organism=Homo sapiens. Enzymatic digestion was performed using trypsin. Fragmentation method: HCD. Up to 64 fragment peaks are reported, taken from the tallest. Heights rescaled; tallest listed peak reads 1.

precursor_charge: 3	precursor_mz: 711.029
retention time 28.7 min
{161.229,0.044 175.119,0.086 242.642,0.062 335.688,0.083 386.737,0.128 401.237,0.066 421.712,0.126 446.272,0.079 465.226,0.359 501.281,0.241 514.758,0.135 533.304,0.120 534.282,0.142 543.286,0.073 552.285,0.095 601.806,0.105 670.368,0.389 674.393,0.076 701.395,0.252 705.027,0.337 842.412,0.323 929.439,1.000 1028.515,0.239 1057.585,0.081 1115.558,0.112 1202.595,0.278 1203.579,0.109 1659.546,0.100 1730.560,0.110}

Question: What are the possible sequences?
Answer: RKTDTVVESSVSGDHSGTLR
Confidence: 0.99

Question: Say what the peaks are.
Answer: 175.119 = y1, 446.272 = y4, 533.304 = y5, 670.368 = y6, 335.688 = y6^2, 842.412 = y8, 421.712 = y8^2, 929.439 = y9, 465.226 = y9^2, 1028.515 = y10, 514.758 = y10^2, 1115.558 = y11, 1202.595 = y12, 501.281 = b4, 701.395 = b6, 552.285 = b10^2, 543.286 = b10-18^2, 705.027 = precursor-18^3

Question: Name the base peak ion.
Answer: The peak at m/z 929.439 belongs to y9, i.e. the last 9 residues (SGDHSGTLR), charge 1+.

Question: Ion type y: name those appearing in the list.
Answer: y1, y4, y5, y6, y8, y9, y10, y11 and y12.

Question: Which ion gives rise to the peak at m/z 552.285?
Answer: m/z 552.285 corresponds to b10^2, i.e. the first 10 residues (RKTDTVVESS), charge 2+.

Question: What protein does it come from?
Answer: Rho guanine nucleotide exchange factor 38 (ARHGEF38, Q9NXL2), residues 32 to 51.